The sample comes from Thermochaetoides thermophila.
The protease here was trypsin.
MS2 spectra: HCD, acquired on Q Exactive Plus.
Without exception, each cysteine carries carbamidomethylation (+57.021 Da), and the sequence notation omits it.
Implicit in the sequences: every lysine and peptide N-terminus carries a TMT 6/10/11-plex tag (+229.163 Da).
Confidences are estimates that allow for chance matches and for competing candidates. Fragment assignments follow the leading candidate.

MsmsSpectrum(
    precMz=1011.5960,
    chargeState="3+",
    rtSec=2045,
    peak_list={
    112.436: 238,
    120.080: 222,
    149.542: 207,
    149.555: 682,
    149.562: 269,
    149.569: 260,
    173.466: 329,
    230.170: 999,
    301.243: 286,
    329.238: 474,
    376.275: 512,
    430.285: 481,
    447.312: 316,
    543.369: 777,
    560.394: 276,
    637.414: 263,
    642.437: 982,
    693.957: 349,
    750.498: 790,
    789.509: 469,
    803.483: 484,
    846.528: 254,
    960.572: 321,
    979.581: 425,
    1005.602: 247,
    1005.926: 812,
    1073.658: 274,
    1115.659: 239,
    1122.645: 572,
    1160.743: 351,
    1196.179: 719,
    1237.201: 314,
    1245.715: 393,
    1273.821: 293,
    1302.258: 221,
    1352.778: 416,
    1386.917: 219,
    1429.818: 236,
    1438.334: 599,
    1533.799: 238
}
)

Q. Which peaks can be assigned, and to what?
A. y1 +K (376.275) | y2 +A (447.312) | y3 +L (560.394) | y5 +NE (803.483) | y6 +K (1160.743) | y7 +L (1273.821) | y7 2+ (637.414) | y8 +L (1386.917) | y8 2+ (693.957) | y9 2+ +I (750.498) | y16 2+ (1122.645) | y17 2+ +F (1196.179) | y18 2+ +V (1245.715) | y19 2+ +L (1302.258) | y20 2+ +T (1352.778) | b1 +V (329.238) | b2 +T (430.285) | b3 +L (543.369) | b4 +V (642.437) | b5 +F (789.509) | b6 +G (846.528) | b7 +N (960.572) | b8 +I (1073.658) | b12 (1533.799) | b16 2+ (1115.659) | b18 2+ +NE (1237.201) | a1 (301.243) | parent-H2O 3+ (1005.602) | parent-NH3 3+ (1005.926) | imm. F (120.080) | tag ion (230.170)

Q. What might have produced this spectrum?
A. VTLVFGNISEEDILLKNELAK
Certainty: 99%
Not ruled out: nothing close

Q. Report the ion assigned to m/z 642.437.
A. The signal at m/z 642.437 corresponds to b4, namely the first 4 residues (VTLV), charge 1+.

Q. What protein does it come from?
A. NADH-cytochrome b5 reductase (CTHT_0060350, G0SF05, Chaetomium thermophilum), residues 239 to 259.